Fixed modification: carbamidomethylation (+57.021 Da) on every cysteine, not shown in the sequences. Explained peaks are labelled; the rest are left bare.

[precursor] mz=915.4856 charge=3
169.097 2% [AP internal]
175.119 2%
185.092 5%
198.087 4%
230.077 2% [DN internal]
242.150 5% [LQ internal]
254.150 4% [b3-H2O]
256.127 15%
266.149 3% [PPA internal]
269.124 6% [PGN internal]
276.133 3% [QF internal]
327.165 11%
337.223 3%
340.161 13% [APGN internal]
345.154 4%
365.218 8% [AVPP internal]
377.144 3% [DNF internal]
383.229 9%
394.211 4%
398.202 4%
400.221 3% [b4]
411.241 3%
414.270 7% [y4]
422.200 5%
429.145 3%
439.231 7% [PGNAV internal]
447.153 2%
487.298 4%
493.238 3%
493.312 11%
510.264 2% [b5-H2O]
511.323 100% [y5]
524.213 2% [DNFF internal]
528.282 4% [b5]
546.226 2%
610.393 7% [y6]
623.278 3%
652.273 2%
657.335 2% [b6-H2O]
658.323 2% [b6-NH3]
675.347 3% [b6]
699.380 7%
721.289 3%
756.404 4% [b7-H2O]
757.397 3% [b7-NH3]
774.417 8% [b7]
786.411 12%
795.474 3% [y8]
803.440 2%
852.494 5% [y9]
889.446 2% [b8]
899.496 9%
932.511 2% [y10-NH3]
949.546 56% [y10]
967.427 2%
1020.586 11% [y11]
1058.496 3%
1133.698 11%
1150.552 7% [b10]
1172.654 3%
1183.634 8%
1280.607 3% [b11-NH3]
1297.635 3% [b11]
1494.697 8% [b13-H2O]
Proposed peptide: GTLQQFVDNFFQSVLAPGNAVPPAVK
How sure: firm, 99%
Other candidates: nothing close
PTMs: none; Molecular formula: C127H194N32O36; Calculated mass: 2743.4334 Da; Error: +0.6 ppm; Bonds covered: 14 of 25; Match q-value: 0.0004

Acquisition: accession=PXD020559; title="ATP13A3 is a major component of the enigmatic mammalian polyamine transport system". The specimen is from Cricetulus griseus. Sample details: strain: CHO cells; material: cells; extract: membrane fraction. Enzyme: trypsin. The experiment used Q Exactive HF as its mass spectrometer. These are deconvoluted peaks, so an ion of higher charge, the precursor included, can appear at its 1+ m/z.